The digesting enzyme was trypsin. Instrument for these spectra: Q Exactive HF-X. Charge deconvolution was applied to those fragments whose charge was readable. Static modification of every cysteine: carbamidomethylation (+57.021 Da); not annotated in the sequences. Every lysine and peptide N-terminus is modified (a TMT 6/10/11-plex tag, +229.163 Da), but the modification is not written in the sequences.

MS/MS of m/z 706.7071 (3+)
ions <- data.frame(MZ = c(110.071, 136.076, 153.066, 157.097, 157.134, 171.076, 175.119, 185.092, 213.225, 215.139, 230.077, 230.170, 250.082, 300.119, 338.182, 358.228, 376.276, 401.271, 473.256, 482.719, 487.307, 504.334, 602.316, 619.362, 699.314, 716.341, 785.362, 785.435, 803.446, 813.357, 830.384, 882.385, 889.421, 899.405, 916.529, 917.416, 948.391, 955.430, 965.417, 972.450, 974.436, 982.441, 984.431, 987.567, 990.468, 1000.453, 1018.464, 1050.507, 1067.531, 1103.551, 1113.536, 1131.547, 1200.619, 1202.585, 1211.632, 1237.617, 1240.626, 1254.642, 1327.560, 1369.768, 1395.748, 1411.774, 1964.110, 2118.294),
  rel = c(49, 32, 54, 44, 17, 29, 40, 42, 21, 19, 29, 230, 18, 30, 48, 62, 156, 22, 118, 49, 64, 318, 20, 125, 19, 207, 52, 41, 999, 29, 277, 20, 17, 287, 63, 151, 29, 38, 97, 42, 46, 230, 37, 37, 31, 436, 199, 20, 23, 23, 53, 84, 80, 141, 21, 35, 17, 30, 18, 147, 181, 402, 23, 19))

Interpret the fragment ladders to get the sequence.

The precursor sits at m/z 706.7071 with charge 3+, so the neutral mass is 2117.099 Da.

The y ladder begins at 19.018 (water plus a proton) and is read from the C-terminus:
y1 376.276: +357.258 = K(+229.16)
y2 504.334: +128.058 = Q
y3 619.362: +115.028 = D
y5 803.446: +184.084 = a gap that could be P + S
y6 916.529: +113.083 = L/I
y7 987.567: +71.038 = A
How far from the last y ion to MH+? 1130.54 = an open gap

Beginning at a proton (1.007), read the b ions from the N-terminus:
b1 358.228: +357.221 = Q with the terminal +229.16
b2 473.256: +115.028 = D
b4 716.341: +243.085 = a gap that could be D + Q, or E + N, or G + W
b5 830.384: +114.043 = N
b6 917.416: +87.032 = S
b7 1018.464: +101.048 = T
b8 1131.547: +113.083 = L/I
b9 1202.585: +71.038 = A

These steps get as far as QD[243.085 Da]NSTLAL[184.084 Da]DQK, leaving the gaps open. I and L are not distinguished.

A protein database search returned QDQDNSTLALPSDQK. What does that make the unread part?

QD accounts for the 243.085 gap (calc. 243.086).
PS accounts for the 184.084 gap (calc. 184.085).
Total: 2117.101 Da calculated, 2117.099 Da from the precursor.

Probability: 99%
Assigned peaks: 376.276 (y1) | 504.334 (y2) | 619.362 (y3) | 803.446 (y5) | 916.529 (y6) | 987.567 (y7) | 358.228 (b1) | 473.256 (b2) | 716.341 (b4) | 830.384 (b5) | 917.416 (b6) | 1018.464 (b7) | 1131.547 (b8) | 1202.585 (b9) | 487.307 (y2-17) | 785.435 (y5-18) | 699.314 (b4-17) | 813.357 (b5-17) | 899.405 (b6-18) | 1000.453 (b7-18) | 1113.536 (b8-18) | 889.421 (a6) | 990.468 (a7) | 1103.551 (a8) | 157.097 (internal PS-28) | 185.092 (internal PS) | 215.139 (internal TL) | 230.077 (internal DN) | 300.119 (internal PSD) | 230.170 (tag ion)